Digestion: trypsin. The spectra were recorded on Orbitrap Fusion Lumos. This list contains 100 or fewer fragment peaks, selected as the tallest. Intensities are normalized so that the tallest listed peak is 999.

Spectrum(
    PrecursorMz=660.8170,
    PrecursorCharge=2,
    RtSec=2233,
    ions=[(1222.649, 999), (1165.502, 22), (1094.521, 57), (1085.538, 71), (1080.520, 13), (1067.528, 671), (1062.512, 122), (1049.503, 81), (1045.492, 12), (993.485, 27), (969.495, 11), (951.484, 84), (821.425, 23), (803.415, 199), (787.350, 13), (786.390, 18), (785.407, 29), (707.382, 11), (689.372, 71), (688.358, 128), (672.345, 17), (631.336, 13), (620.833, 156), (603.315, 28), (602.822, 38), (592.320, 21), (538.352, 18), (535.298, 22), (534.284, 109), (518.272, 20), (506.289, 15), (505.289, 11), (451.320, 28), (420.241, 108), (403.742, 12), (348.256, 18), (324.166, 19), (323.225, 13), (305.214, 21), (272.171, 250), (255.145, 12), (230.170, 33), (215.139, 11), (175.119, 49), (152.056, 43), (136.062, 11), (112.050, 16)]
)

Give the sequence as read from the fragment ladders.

Precursor: m/z 660.8170; charge: 2+; neutral mass: 1319.619 Da.

y ladder (C-terminus first), start = water + proton (19.018):
y1 175.119: +156.101 = R
y2 272.171: +97.052 = P
y ion 787.350: +515.179 = a gap, left open
Subtract the last y ion from the whole peptide (MH+): 533.28 = a gap, perhaps D + N, after taking off the terminal +304.21

b fragments, read from the N-terminus, starting with one proton (1.007):
b1 420.241: +419.234 = D with the terminal +304.21
b2 534.284: +114.043 = N
b3 631.336: +97.052 = P
b4 688.358: +57.022 = G
b5 785.407: +97.049 = P

From b 785.407, y 272.171 and the neutral mass: 264.06 = a gap, left open

So far the sequence reads [TMTpro]-DNPGP<gap 264.06>PR, with masses in place of the unread parts.

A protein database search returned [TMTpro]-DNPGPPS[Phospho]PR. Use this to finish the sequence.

PS[Phospho] accounts for the 264.06 gap (calc. 264.051).
Peptide mass: 1319.620 Da (calculated).

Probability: 0.99
Fragment assignments:
175.119  y1
255.145  y2-17
272.171  y2
305.214  tag ion
420.241  b1
506.289  a2
534.284  b2
535.298  y5-98
592.320  y6-98
631.336  b3
688.358  b4
689.372  y7-98
785.407  b5
787.350  y7
803.415  y8-98
951.484  b7-98